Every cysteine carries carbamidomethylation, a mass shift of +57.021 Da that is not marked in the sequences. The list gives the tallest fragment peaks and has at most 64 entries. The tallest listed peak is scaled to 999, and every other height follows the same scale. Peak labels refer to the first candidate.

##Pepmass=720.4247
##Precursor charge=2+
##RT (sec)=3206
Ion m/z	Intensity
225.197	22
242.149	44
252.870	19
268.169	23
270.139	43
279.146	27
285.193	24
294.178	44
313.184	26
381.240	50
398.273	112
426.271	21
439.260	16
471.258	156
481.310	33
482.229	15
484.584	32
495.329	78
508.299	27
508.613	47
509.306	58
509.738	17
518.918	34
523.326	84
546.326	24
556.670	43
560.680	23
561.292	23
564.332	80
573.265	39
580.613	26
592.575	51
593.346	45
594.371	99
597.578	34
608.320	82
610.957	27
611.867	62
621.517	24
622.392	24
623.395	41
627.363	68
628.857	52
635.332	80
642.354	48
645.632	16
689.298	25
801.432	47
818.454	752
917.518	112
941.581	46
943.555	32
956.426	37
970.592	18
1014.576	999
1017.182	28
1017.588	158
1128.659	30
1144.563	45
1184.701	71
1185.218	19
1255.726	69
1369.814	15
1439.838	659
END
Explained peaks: IAG internal (242.15) | PVP internal (294.18) | b4 (313.18) | a5 (398.27) | b5 (426.27) | y5 (471.26) | b6 (523.33) | y11++ (564.33) | y6 (608.32) | b7 (622.39) | y8-NH3 (801.43) | y8 (818.45) | y9 (917.52) | y10 (1014.58) | y12 (1184.70) | y13 (1255.73) | precursor (1439.84)
Proposed peptide: AIAGLPVPLHPGAAR (near certain)
Formula: C66H110N20O16 | Explained intensity: 65% | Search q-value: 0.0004 | Observed mass: 1438.835 Da | Stretches of unproven order: A1-I2, P8-L9, P11-R15

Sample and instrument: The digest was prepared with trypsin. Mass spectrometer: timsTOF Pro.